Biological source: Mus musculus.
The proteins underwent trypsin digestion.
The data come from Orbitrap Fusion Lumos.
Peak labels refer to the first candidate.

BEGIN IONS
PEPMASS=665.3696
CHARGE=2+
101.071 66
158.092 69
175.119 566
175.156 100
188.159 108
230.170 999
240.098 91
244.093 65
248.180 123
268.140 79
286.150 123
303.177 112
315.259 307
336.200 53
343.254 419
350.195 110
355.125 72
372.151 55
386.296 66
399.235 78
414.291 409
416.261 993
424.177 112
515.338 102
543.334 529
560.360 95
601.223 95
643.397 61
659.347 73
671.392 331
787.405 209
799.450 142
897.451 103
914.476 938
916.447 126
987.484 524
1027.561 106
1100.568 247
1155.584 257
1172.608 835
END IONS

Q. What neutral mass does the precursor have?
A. First m/z − 1.00728, then × 2: 1328.725 Da.

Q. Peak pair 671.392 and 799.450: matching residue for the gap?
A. That is a gap of 128.058, so it matches glutamine (Q) (residue mass 128.059).

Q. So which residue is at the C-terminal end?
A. Arginine, R.

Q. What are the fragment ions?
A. 175.119 = y1, 303.177 = y2, 416.261 = y3, 659.347 = y5, 787.405 = y6, 916.447 = y7, 987.484 = y8, 343.254 = b1, 414.291 = b2, 543.334 = b3, 671.392 = b4, 799.450 = b5, 914.476 = b6, 1027.561 = b7, 158.092 = y1-NH3, 286.150 = y2-NH3, 399.235 = y3-NH3, 897.451 = b6-NH3, 315.259 = a1, 386.296 = a2, 515.338 = a3, 643.397 = a4, 244.093 = int(QD), 372.151 = int(QQD), 101.071 = imm. Q, 230.170 = whole tag

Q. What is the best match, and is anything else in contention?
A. [+229.1629]-LAEQQDLQR
Match confidence: almost certain

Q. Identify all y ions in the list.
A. y1, y2, y3, y5, y6, y7 and y8.

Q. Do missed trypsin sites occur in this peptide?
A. No.

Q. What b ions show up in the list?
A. b1, b2, b3, b4, b5, b6 and b7.

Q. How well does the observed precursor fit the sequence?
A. The expected m/z is 665.3698, making the error -0.4 ppm.